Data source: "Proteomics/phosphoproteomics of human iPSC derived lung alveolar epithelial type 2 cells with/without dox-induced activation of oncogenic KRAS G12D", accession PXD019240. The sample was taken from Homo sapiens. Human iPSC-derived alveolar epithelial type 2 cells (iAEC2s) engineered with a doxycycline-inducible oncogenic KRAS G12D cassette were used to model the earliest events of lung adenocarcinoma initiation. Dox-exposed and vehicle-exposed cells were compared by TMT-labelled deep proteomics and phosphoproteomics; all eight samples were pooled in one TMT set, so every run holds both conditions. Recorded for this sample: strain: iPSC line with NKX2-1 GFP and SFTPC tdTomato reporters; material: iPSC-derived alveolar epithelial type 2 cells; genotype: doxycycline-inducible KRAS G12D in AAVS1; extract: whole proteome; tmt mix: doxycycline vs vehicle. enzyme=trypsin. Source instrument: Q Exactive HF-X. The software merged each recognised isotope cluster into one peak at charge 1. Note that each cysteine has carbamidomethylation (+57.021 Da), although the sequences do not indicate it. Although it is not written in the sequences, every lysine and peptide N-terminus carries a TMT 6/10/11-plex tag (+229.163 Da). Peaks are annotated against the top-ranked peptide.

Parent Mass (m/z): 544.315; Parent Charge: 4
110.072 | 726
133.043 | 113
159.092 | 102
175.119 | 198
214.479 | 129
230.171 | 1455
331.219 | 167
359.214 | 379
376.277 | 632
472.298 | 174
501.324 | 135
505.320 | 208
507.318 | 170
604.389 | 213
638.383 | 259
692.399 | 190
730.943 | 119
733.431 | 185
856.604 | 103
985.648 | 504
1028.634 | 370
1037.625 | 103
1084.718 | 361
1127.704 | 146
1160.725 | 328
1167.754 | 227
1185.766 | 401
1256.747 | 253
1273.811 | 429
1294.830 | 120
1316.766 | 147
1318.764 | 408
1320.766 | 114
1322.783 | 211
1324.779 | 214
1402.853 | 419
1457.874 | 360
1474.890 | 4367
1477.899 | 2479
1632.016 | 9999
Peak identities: 110.072 is Imm-H; 133.043 is Imm-C(cam); 230.171 is whole tag; 376.277 is y1; 507.318 is y2; 692.399 is y4; 856.604 is b4; 985.648 is b5; 1084.718 is b6; 1167.754 is b7-H2O; 1185.766 is b7
Suggested sequence: GLKVEVTHCGQMK
P(correct): 0.90
Monoisotopic mass: 2173.2320 Da
Backbone bonds with an ion: 7 of 12
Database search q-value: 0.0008
Measured neutral mass: 2173.231 Da
Residues the ladder does not order: G1-V4, H8-C9, G10-Q11